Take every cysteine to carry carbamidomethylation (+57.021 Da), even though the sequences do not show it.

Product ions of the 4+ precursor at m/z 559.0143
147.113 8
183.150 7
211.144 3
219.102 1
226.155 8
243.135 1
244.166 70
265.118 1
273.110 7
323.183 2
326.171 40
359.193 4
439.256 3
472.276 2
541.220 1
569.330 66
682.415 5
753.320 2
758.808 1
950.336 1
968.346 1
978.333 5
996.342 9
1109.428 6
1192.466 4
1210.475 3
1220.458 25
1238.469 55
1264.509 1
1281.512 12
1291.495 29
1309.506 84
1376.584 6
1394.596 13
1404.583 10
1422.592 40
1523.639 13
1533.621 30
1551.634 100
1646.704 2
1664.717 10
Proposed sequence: EYFGQFGEIEAIELPIDPK and a calcium ion in place of two protons (+37.947 Da), position not fixed by the fragments (fairly high, 90%)
Peak labels: b13 at 1551.634, b11 at 1309.506, y2 at 244.166, y5 at 569.330, b10 at 1238.469, internal-PID at 326.171, b12 at 1422.592, b13-H2O at 1533.621, b11-H2O at 1291.495, b10-H2O at 1220.458, a12 at 1394.596, a13 at 1523.639, a11 at 1281.512, b14 at 1664.717, b12-H2O at 1404.583, b8 at 996.342, y2-H2O at 226.155, y1 at 147.113, internal-LP-CO at 183.150, b9 at 1109.428, b8-H2O at 978.333, y6 at 682.415, y3 at 359.193, a10 at 1210.475, internal-LP at 211.144, internal-LPID at 439.256, b14-H2O at 1646.704, y4 at 472.276, a8 at 968.346, internal-IE at 243.135, a2 at 265.118

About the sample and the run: Species sampled: Mus musculus. Conditions of this sample: material: RNA pull-down eluate from differentiated neuronal cell lysate; extract: desthiobiotinylated RNA affinity purification. Protease: trypsin. The experiment used Q Exactive HF as its mass spectrometer. Where isotope peaks gave a fragment's charge, it was converted to its singly charged m/z.